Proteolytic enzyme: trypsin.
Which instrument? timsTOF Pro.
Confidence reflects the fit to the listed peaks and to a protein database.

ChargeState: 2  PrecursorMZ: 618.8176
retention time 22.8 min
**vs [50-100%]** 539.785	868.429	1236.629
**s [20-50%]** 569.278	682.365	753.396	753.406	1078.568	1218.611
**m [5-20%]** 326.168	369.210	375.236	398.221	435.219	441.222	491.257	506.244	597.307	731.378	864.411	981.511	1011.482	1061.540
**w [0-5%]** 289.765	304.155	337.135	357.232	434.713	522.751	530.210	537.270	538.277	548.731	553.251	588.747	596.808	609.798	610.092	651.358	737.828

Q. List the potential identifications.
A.
  GTPIDAIQHER | 0.99

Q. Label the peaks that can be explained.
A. y2 = 304.155 | int(PID) = 326.168 | b4 = 369.210 | y7++ = 434.713 | y3 = 441.222 | y8++ = 491.257 | b10-H2O++ = 522.751 | b6-H2O = 537.270 | y9++ = 539.785 | y4 = 569.278 | y5 = 682.365 | y6 = 753.396 | y7 = 868.429 | y8 = 981.511 | y9-NH3 = 1061.540 | y9 = 1078.568 | precursor = 1236.629

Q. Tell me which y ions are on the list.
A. y2, y3, y4, y5, y6, y7, y8 and y9.

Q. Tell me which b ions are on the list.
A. b4.